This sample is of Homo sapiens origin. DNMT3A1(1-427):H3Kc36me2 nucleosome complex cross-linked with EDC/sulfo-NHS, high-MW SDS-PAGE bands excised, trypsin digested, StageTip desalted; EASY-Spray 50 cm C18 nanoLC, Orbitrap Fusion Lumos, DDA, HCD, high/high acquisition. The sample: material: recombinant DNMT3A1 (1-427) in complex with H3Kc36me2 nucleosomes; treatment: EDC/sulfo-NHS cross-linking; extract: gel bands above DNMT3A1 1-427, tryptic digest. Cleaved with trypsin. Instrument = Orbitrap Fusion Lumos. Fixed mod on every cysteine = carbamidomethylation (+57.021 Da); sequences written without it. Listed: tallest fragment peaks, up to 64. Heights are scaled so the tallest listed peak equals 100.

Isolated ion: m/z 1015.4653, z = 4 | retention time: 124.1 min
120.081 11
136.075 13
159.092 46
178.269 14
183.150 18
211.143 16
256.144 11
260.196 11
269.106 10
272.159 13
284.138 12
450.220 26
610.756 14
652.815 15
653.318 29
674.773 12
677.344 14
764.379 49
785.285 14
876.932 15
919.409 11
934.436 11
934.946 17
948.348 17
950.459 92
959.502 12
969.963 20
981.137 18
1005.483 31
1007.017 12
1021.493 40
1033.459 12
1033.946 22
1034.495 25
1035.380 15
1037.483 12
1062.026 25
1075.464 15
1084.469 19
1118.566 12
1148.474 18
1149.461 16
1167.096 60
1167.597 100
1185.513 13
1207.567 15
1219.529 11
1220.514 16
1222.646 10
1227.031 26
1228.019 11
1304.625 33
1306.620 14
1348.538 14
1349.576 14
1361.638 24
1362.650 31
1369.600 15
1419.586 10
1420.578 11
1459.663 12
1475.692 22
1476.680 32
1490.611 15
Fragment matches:
m/z 450.220: y4
m/z 677.344: y6 +NI
m/z 764.379: y7 +S
m/z 950.459: y8 +W
m/z 1021.493: y9 +A
m/z 1207.567: y10 +W
m/z 1304.625: y11 +P
m/z 652.815: y11(2+)
m/z 1361.638: y12 +G
m/z 1475.692: y13 +N
m/z 1037.483: y29(3+)
m/z 269.106: b2 +HM
m/z 785.285: b7
m/z 948.348: b8 +Y
m/z 1035.380: b9 +S
m/z 1148.474: b10 +I
m/z 1219.529: b11 +A
m/z 1348.538: b12 +E
m/z 674.773: b12(2+)
m/z 1419.586: b13 +A
m/z 1490.611: b14 +A
m/z 1033.459: b19(2+)
m/z 159.092: y3-18(2+)
m/z 1075.464: b20-17(2+)
m/z 1227.031: b23-17(2+)
m/z 256.144: internal PW-28
m/z 272.159: internal SIA
m/z 284.138: internal PW
m/z 120.081: imm(F)
m/z 136.075: imm(Y)
m/z 653.318: y11(2+) 13C
m/z 1362.650: y12 13C
m/z 1420.578: b13 13C
Hits:
- HMNADTDYSIAEAAFNKGETAMTINGPWAWSNIDTSK selected as M+1	weak, 55%
- HMNADTDYSIAEAAFN[Deamidated]KGETAMTINGPWAWSNIDTSK	very weak, 25%
- HMNADTDYSIAEAAFNKGETAMTIN[Deamidated]GPWAWSNIDTSK	very weak, 5%
From protein: Maltose/maltodextrin-binding periplasmic protein (malE, P0AEX9)
Position in protein: 229-265